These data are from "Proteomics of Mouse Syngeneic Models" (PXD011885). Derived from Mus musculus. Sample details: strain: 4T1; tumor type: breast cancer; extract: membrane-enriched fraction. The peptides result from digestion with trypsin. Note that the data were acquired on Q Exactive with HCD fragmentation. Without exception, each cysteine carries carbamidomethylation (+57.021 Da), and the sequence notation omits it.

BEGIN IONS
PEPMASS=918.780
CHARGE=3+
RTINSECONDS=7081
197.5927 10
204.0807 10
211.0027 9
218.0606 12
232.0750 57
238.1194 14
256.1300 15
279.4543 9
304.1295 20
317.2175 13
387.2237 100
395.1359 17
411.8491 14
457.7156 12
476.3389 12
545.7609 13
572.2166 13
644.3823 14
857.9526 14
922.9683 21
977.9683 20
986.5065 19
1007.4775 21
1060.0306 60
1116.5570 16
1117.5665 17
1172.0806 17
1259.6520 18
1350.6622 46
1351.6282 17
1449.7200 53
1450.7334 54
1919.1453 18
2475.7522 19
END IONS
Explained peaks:
y3+: 317.22
y16++: 857.95
y18++: 986.51
y19++: 1060.03
y20++: 1116.56
b2+: 232.08
b3+: 395.14
y18-NH3++: 977.97
y21-NH3++: 1172.08
a2+: 204.08
Suggested sequence: ACYQLFQELQSQGHGEATLFEGLK (probable, 90%)
Modifications: only the fixed ones; Elemental formula: C122H184N32O39S; Share of listed intensity explained: 31%; From protein: Protein-arginine deiminase type-4 (Padi4, Q9Z183); Species: Mus musculus; Stretches of unproven order: A1-C2, Q7-E8, L9-E21, G22-K24